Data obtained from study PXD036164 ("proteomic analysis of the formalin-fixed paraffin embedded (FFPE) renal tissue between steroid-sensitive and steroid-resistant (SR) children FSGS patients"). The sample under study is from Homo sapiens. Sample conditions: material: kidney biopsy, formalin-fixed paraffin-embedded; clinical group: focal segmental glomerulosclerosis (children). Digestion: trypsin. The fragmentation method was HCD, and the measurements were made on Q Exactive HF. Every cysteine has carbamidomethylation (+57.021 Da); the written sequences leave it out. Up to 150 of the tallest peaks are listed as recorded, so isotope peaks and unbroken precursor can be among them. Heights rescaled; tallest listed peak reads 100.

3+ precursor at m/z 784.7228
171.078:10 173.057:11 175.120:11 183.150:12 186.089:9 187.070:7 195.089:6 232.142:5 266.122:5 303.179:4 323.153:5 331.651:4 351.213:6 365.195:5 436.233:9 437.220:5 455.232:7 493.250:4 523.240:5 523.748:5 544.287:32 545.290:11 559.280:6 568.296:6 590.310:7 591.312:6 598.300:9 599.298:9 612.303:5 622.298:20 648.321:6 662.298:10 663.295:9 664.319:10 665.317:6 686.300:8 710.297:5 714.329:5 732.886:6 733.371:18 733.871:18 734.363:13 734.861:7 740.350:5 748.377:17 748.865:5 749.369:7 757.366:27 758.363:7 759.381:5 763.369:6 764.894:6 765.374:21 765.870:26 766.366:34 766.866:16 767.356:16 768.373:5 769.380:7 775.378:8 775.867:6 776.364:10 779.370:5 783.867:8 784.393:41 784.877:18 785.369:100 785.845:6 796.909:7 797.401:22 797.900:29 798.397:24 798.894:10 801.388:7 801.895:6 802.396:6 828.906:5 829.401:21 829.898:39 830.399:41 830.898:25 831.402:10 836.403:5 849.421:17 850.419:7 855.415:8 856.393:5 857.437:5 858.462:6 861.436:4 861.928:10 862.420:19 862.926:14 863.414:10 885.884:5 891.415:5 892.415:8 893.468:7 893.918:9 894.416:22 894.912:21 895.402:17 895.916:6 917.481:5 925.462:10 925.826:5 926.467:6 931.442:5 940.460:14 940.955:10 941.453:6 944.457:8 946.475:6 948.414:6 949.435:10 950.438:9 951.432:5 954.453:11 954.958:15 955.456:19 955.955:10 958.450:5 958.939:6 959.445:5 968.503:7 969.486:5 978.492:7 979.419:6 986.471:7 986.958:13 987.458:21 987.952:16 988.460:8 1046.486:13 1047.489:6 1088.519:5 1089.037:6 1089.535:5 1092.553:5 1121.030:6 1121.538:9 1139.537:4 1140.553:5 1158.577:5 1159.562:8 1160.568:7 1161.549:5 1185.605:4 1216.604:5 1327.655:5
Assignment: GGVGTTPASEPAPLAPHEDHQQR
How sure: probable, 90%
PTMs: none
Explained intensity: 10%
Cleavages seen: 9 of 22
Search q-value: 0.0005
Protein's organism: Homo sapiens
Precursor neutral mass: 2351.147 Da
Order not fixed by the main ion series: G1-T6, P7-E10, P13-A15, H17-D19, H20-Q21
Peaks accounted for: y1 (175.120), y2 (303.179), y4 (568.296), y7 (949.435), y8 (1046.486), y8^2+ (523.748), y11 (1327.655), y11^2+ (664.319), y13^2+ (748.377), y17^2+ (940.460), b11 (954.453), y17-H2O^2+ (931.442), y22-NH3^2+ (1139.537), b6-H2O (455.232), a11 (926.467), y17^2+ iso1 (940.955), y17^2+ iso2 (941.453), y7 iso1 (950.438), y8 iso1 (1047.489)